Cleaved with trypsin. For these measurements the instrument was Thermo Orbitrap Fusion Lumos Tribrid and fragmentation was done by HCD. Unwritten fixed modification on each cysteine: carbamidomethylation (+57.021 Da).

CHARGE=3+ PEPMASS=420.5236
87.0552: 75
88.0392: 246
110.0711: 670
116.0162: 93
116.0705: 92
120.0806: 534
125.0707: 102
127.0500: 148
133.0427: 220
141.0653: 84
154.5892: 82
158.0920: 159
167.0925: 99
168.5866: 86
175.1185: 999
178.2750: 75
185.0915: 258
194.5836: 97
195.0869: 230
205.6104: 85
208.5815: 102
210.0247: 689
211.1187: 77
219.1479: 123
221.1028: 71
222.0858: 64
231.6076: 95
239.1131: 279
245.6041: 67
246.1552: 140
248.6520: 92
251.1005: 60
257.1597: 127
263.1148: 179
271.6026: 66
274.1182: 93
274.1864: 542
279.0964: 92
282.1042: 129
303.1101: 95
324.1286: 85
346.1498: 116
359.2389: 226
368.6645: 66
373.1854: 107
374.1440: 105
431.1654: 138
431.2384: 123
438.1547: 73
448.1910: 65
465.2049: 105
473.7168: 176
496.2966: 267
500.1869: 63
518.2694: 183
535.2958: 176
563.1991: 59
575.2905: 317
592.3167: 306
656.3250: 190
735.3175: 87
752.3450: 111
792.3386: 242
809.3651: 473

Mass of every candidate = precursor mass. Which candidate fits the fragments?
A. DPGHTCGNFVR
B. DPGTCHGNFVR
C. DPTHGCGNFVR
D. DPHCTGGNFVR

C, i.e. DPTHGCGNFVR.

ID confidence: confident, 99%
Assigned peaks: 175.12 [y1] | 274.19 [y2] | 535.30 [y4] | 592.32 [y5] | 752.35 [y6] | 809.37 [y7] | 473.72 [y8²⁺] | 158.09 [y1-NH3] | 257.16 [y2-NH3] | 518.27 [y4-NH3] | 575.29 [y5-NH3] | 735.32 [y6-NH3] | 792.34 [y7-NH3] | 465.20 [y8-NH3²⁺] | 245.60 [b5-H2O²⁺] | 88.04 [a1] | 185.09 [a2] | 167.09 [int(HG-CO)] | 195.09 [int(HG)] | 211.12 [int(TH-CO)] | 221.10 [int(TH-H2O)] | 239.11 [int(TH)] | 87.06 [imm. N] | 110.07 [imm. H] | 120.08 [imm. F] | 133.04 [imm. C(cam)]